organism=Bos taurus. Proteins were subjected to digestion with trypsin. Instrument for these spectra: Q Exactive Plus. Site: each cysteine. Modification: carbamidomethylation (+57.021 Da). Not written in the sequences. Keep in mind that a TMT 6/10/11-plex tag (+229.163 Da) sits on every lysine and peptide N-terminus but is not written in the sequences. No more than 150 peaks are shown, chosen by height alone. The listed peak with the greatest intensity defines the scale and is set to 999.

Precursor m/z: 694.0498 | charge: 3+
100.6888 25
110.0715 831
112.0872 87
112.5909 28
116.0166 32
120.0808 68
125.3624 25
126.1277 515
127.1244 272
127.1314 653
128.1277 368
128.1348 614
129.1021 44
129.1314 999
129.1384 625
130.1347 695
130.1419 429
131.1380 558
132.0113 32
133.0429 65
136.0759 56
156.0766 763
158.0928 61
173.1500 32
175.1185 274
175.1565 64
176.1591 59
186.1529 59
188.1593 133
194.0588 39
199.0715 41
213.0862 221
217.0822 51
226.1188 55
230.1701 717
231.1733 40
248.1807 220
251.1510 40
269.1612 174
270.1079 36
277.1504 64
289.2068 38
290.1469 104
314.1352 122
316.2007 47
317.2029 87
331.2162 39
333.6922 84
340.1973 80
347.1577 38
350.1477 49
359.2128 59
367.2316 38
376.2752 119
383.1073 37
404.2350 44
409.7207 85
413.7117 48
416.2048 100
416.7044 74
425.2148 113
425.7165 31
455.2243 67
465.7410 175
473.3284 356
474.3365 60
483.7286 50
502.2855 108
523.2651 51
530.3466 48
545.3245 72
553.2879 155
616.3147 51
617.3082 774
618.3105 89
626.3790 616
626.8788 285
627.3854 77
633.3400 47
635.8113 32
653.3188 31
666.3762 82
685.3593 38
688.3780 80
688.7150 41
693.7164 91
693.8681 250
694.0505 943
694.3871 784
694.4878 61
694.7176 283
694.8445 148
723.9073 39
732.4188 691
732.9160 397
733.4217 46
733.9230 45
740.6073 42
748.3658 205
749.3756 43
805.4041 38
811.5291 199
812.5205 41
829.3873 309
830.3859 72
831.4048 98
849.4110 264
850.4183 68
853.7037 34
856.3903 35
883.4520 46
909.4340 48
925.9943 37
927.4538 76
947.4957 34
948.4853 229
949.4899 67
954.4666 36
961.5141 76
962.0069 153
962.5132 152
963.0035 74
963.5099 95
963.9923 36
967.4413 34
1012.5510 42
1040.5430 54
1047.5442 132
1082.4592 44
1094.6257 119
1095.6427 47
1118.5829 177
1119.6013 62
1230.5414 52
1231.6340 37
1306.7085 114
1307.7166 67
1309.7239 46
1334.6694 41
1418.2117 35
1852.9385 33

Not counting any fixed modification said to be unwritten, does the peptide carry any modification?
No, none to report.

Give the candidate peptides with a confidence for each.
SGQDPDHFRPAGLPK
P(correct): 99%
Lower-ranked matches: none

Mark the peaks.
110.0715	immonium H
112.0872	immonium R-17
120.0808	immonium F
126.1277	tag reporter
127.1244	tag reporter
127.1314	tag reporter
128.1277	tag reporter
128.1348	tag reporter
129.1314	tag reporter
129.1384	tag reporter
130.1347	tag reporter
130.1419	tag reporter
131.1380	tag reporter
226.1188	int PAG
230.1701	intact tag
231.1733	intact tag isotope
289.2068	a(1)
317.2029	b(1)
350.1477	int PDH
376.2752	y(1)
473.3284	y(2)
474.3365	y(2) isotope
483.7286	b(7)(2+)
502.2855	b(3)
617.3082	b(4)
618.3105	b(4) isotope
626.3790	y(9)(2+)
626.8788	y(9)(2+) isotope
627.3854	y(9)(2+) 2nd isotope
653.3188	int PDHFR
688.3780	prec-17(3+)
688.7150	prec-17(3+) isotope
694.0505	prec(3+)
694.3871	prec(3+) isotope
694.7176	prec(3+) 2nd isotope
723.9073	y(11)-17(2+)
732.4188	y(11)(2+)
732.9160	y(11)(2+) isotope
733.4217	y(11)(2+) 2nd isotope
733.9230	y(11)(2+) 3rd isotope
811.5291	y(6)
829.3873	b(6)
830.3859	b(6) isotope

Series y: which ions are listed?
y1, y2, y6, y9 and y11.